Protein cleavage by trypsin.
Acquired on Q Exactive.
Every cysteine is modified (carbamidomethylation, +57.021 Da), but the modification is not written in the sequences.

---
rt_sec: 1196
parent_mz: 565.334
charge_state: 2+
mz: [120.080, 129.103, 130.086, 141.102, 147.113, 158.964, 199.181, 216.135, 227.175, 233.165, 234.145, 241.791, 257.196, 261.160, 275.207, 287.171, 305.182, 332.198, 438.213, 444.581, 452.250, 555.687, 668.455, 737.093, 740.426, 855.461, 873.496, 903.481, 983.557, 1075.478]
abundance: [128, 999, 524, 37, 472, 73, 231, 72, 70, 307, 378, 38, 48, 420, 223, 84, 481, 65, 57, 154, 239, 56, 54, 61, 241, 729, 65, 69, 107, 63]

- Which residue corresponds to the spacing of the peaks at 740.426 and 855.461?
  The gap amounts to 115.035; the matching residue is aspartate (D) at residue mass 115.027.

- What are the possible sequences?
  LIIREDDKK
Reliability: very high
Next best: none

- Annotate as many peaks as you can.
  129.103 is y1-H2O; 130.086 is y1-NH3; 147.113 is y1; 199.181 is a2; 227.175 is b2; 257.196 is y2-H2O; 275.207 is y2; 452.250 is y7 2+; 740.426 is b6; 855.461 is b7; 903.481 is y7; 983.557 is b8

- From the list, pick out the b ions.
  b2, b6, b7 and b8.

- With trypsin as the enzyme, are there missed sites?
  No cut occurred after R4 and K8, so the count is 2.

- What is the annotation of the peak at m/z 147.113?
  The annotation at m/z 147.113 is y1, which stands for the last residue (K), charge 1+.